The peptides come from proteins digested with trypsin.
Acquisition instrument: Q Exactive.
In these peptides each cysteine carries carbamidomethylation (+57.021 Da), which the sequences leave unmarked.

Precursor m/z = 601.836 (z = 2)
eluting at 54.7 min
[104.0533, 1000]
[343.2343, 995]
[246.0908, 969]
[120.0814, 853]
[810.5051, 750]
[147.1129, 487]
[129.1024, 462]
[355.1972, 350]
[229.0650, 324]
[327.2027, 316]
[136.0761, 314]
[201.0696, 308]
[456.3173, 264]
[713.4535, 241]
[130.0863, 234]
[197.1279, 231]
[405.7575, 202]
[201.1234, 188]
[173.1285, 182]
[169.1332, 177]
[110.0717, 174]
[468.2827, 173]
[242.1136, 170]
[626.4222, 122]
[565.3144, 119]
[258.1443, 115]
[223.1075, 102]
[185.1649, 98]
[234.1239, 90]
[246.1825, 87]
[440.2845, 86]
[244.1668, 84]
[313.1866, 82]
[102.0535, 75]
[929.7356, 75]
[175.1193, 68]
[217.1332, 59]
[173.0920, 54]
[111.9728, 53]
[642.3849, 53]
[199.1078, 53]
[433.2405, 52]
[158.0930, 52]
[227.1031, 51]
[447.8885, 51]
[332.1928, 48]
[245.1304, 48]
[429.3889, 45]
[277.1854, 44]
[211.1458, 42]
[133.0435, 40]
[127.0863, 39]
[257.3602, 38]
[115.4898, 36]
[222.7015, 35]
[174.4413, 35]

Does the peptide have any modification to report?
The answer is no.

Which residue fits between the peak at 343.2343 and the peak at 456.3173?
The gap is 113.0830, which matches leucine or isoleucine (L/I), residue mass 113.0841.

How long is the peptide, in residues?
Peptide length = 11 residues.

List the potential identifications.
MNFPSGILPVK (confidence 0.99)

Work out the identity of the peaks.
104.0533 M immonium | 120.0814 F immonium | 129.1024 y1-H2O | 130.0863 y1-NH3 | 147.1129 y1 | 169.1332 internal-PV-CO | 197.1279 internal-PV | 211.1458 internal-LP | 217.1332 internal-FP-CO | 229.0650 b2-NH3 | 242.1136 internal-PSG | 245.1304 internal-FP | 246.0908 b2 | 246.1825 y2 | 258.1443 internal-SGI | 343.2343 y3 | 355.1972 internal-PSGI | 405.7575 y8^2+ | 456.3173 y4 | 468.2827 internal-PSGIL | 626.4222 y6 | 713.4535 y7 | 810.5051 y8